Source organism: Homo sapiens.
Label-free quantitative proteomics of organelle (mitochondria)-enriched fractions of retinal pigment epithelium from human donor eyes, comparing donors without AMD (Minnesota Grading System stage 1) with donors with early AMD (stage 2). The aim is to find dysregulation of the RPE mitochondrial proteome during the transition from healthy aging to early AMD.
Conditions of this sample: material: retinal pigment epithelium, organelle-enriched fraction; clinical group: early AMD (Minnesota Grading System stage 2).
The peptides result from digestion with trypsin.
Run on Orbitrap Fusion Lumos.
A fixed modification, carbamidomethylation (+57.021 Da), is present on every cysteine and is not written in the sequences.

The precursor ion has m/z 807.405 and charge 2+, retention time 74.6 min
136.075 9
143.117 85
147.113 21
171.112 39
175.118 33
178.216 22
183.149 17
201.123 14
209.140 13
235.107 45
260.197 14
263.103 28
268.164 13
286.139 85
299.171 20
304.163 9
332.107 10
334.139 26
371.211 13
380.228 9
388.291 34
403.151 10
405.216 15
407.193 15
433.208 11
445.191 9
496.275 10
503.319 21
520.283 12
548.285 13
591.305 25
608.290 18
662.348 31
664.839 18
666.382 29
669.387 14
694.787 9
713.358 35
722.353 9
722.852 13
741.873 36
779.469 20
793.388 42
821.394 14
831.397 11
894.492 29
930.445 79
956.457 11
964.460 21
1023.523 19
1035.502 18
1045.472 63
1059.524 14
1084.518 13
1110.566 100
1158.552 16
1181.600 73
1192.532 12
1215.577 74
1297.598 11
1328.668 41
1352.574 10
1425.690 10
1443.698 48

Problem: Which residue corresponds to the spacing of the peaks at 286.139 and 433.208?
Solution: Between the peaks lies a gap of 147.069, matching phenylalanine (F), for which the residue mass is 147.068.

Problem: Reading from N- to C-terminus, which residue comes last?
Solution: The residue is lysine (K).

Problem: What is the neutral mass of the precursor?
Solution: 1612.795 Da; that is (m/z − 1.00728) times 2.

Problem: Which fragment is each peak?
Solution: 147.113 -> y1 +K | 260.197 -> y2 +I | 388.291 -> y3 +K | 503.319 -> y4 +D | 666.382 -> y5 +Y | 779.469 -> y6 +I | 894.492 -> y7 +D | 1110.566 -> y9 +SE | 1181.600 -> y10 +A | 591.305 -> y10^2 | 1328.668 -> y11 +F | 664.839 -> y11^2 | 1443.698 -> y12 +D | 722.353 -> y12^2 | 171.112 -> b2 +AV | 286.139 -> b3 +D | 433.208 -> b4 +F | 1425.690 -> y12-H2O | 143.117 -> a2 | 235.107 -> int. DF-CO | 263.103 -> int. DF | 332.107 -> int. SED | 334.139 -> int. DFA | 407.193 -> int. YDK | 445.191 -> int. SEDI | 136.075 -> imm(Y) | 722.852 -> y12^2 isotope

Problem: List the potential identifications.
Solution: {"AVDFASEDIYDKIK": 0.99}

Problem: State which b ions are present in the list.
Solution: b2, b3 and b4.

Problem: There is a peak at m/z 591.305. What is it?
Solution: The peak at m/z 591.305 belongs to y10^2, i.e. the last 10 residues (ASEDIYDKIK), charge 2+.